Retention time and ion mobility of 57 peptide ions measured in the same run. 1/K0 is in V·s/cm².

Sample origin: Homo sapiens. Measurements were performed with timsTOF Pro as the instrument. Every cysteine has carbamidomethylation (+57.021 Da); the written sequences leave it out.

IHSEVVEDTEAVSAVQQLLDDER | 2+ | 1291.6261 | 84.0 min | 1.327
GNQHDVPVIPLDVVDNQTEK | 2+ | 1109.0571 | 63.6 min | 1.254
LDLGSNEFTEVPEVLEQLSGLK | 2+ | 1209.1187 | 107.9 min | 1.307
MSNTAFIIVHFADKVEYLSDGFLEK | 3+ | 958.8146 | 101.6 min | 1.117
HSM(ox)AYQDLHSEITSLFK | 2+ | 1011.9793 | 65.8 min | 1.193
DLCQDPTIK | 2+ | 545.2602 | 33.4 min | 0.876
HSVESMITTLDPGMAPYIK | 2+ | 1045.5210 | 78.6 min | 1.224
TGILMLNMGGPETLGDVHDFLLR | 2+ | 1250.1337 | 100.9 min | 1.342
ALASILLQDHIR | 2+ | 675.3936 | 59.4 min | 1.017
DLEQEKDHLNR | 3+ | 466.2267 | 22.3 min | 0.776
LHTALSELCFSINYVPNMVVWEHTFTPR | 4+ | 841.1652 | 100.4 min | 1.052
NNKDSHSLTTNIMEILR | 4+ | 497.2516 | 68.7 min | 0.817
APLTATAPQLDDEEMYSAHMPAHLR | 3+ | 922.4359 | 61.3 min | 1.136
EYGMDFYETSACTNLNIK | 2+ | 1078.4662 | 70.6 min | 1.221
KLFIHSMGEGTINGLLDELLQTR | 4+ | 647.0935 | 97.0 min | 0.959
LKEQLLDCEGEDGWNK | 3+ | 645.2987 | 47.3 min | 0.877
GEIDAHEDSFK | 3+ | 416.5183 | 27.4 min | 0.763
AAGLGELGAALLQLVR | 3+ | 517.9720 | 107.3 min | 0.876
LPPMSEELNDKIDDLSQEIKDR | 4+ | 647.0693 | 74.7 min | 0.921
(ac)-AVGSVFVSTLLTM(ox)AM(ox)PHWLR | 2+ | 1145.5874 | 112.0 min | 1.261
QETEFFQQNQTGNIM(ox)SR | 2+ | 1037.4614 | 45.7 min | 1.159
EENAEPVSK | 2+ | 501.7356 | 10.4 min | 0.832
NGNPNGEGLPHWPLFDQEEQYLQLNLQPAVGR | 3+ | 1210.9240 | 100.0 min | 1.132
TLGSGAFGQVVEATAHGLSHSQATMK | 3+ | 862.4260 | 66.6 min | 1.148
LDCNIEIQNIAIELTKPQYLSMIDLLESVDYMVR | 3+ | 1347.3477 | 114.3 min | 1.293
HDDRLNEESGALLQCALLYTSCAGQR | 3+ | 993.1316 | 77.5 min | 1.045
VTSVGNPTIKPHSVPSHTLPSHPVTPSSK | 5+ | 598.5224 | 35.5 min | 0.947
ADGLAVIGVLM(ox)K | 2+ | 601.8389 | 68.5 min | 0.972
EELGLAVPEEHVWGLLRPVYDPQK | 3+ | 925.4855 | 87.4 min | 1.079
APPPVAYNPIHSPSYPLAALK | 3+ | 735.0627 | 68.2 min | 1.015
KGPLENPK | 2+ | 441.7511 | 3.9 min | 0.802
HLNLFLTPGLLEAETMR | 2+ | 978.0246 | 86.7 min | 1.198
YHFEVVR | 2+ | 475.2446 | 32.8 min | 0.840
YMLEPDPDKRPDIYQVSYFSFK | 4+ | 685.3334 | 75.7 min | 0.932
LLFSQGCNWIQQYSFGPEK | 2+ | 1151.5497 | 87.8 min | 1.255
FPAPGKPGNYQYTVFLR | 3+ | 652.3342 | 63.7 min | 0.927
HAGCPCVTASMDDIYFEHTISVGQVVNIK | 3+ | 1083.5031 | 77.9 min | 1.132
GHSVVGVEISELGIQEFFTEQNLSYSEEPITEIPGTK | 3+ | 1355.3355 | 102.3 min | 1.184
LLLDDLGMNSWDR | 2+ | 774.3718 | 85.0 min | 1.051
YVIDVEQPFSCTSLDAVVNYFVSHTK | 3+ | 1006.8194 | 106.8 min | 1.149
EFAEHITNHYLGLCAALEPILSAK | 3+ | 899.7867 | 83.1 min | 1.050
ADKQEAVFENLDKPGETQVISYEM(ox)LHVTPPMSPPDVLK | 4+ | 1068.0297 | 80.9 min | 1.109
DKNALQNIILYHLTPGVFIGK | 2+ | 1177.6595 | 91.3 min | 1.292
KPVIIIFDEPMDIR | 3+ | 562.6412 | 76.2 min | 0.859
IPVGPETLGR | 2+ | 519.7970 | 43.4 min | 0.859
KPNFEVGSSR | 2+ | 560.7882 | 20.2 min | 0.862
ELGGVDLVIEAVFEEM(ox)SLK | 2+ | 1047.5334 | 107.9 min | 1.217
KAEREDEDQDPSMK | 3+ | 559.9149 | 11.2 min | 0.810
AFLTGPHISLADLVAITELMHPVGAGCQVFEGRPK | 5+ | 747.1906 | 102.9 min | 1.012
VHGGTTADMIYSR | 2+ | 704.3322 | 30.0 min | 0.978
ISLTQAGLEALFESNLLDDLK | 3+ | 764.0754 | 109.0 min | 1.027
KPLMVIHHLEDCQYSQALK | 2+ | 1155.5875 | 45.5 min | 1.270
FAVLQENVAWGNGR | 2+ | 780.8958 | 63.9 min | 1.037
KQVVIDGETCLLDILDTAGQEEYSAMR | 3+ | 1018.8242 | 99.2 min | 1.046
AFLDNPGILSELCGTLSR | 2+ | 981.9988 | 95.7 min | 1.158
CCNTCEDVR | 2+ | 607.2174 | 13.4 min | 0.927
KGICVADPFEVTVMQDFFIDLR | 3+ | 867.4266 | 106.6 min | 0.982